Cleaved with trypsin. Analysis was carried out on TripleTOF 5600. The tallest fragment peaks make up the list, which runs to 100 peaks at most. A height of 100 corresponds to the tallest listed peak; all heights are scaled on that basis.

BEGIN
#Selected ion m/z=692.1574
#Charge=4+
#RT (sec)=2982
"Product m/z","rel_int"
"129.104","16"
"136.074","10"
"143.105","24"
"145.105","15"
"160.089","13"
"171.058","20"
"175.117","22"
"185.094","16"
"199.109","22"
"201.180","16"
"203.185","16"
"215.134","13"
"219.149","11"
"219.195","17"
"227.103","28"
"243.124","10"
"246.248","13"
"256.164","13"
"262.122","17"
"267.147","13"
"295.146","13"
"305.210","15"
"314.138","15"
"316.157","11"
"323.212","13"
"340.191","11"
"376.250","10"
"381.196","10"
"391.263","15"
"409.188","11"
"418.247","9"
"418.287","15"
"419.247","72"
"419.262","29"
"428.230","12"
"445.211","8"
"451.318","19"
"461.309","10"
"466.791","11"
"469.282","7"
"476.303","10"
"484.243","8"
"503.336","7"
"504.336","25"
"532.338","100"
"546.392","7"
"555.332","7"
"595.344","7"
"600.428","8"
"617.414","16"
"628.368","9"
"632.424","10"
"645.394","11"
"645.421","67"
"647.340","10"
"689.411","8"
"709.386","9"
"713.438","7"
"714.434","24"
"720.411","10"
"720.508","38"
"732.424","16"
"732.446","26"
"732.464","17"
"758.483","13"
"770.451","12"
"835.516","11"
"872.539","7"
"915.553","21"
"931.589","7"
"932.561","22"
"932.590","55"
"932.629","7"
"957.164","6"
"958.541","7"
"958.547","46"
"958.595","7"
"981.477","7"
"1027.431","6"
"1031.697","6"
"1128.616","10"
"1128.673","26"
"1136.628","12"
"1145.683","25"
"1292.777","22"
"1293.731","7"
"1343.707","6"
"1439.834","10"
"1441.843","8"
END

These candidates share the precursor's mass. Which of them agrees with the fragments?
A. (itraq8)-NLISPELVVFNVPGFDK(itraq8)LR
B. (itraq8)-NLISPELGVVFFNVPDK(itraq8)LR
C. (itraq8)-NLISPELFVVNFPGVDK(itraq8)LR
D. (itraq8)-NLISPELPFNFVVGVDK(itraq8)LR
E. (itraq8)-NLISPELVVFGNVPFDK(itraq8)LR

The peptide is (itraq8)-NLISPELGVVFFNVPDK(itraq8)LR (B). In terms of matched b and y ions, the counts are 8 for A, 15 for B, 8 for C, 8 for D and 9 for E.

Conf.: firm
Assigned peaks: y1 175.117 | GVV internal 256.164 | tag ion 305.210 | a1 391.263 | FFN internal 409.188 | b1 419.262 | y5²⁺ 466.791 | a2 504.336 | b2 532.338 | PELGVV internal 595.344 | b3 645.421 | b4-H2O 714.434 | y9²⁺ 720.411 | y3 720.508 | b4 732.464 | y4 835.516 | y5-NH3 915.553 | y5 932.590 | b6 958.547 | b8 1128.673 | y7 1145.683 | y8 1292.777 | y9 1439.834